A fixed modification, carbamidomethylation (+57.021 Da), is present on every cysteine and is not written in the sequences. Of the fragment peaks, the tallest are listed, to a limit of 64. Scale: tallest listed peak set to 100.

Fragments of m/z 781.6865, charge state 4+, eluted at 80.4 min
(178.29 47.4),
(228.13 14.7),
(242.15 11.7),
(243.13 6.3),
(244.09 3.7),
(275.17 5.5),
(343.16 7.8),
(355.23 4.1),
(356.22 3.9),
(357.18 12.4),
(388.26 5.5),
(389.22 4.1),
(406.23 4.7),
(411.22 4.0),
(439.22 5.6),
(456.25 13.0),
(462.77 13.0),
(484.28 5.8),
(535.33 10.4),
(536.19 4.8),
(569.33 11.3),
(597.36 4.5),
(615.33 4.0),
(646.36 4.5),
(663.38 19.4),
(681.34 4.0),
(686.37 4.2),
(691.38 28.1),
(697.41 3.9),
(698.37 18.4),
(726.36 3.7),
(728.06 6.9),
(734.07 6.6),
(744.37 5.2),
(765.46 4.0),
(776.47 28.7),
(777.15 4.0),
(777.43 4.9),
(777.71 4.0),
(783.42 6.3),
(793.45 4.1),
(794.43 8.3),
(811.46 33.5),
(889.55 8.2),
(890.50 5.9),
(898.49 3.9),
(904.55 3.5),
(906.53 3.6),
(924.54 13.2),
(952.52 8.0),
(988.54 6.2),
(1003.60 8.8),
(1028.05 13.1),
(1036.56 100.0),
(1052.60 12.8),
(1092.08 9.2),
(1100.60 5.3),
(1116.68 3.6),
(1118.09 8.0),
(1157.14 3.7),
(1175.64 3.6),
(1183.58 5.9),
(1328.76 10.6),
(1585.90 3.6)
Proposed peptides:
1. LNEVIELLQPAW(kyn)QKEPDLNLLQFLQK, 85%
2. other, 15%
Calculated mass: 3122.7016 Da
Mass error: +4.9 ppm
Share of listed intensity explained: 78%
Taxon: Escherichia coli
Precursor neutral mass: 3122.717 Da
Residues whose order the peaks leave open: L1-N2, P10-A11, W12-Q13, K14-E15, P16-D17, Q25-K26
Peak annotations: {"y2": 275.17, "y3": 388.26, "y4": 535.33, "y5": 663.38, "y6": 776.47, "y7": 889.55, "y8": 1003.60, "y9": 1116.68, "y11": 1328.76, "y13": 1585.90, "y13(2+)": 793.45, "y15(2+)": 952.52, "y17(2+)": 1036.56, "y17(3+)": 691.38, "y18(2+)": 1100.60, "y18(3+)": 734.07, "y19(2+)": 1157.14, "b2": 228.13, "b3": 357.18, "b4": 456.25, "b5": 569.33, "b6": 698.37, "b7": 811.46, "b8": 924.54, "b9": 1052.60, "b15(2+)": 898.49, "b19(2+)": 1118.09, "y5-NH3": 646.36, "y17-NH3(2+)": 1028.05, "y18-NH3(2+)": 1092.08, "b4-NH3": 439.22, "b6-NH3": 681.34, "b7-NH3": 794.43, "b8-H2O": 906.53, "precursor-NH3(4+)": 777.43, "internal LQ": 242.15, "internal IE": 243.13, "internal NE": 244.09, "internal NEV": 343.16, "internal LLQ": 355.23, "internal IEL": 356.22, "internal LQF": 389.22, "internal ELLQ": 484.28, "internal PAW(kyn)QK": 615.33, "internal PAW(kyn)QKE": 744.37}

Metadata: Species sampled: Escherichia coli. Conditions of this sample: fraction: peptide SEC fraction 6. Enzyme used for proteolysis: trypsin. MS2 spectra: HCD, acquired on Orbitrap Fusion Lumos.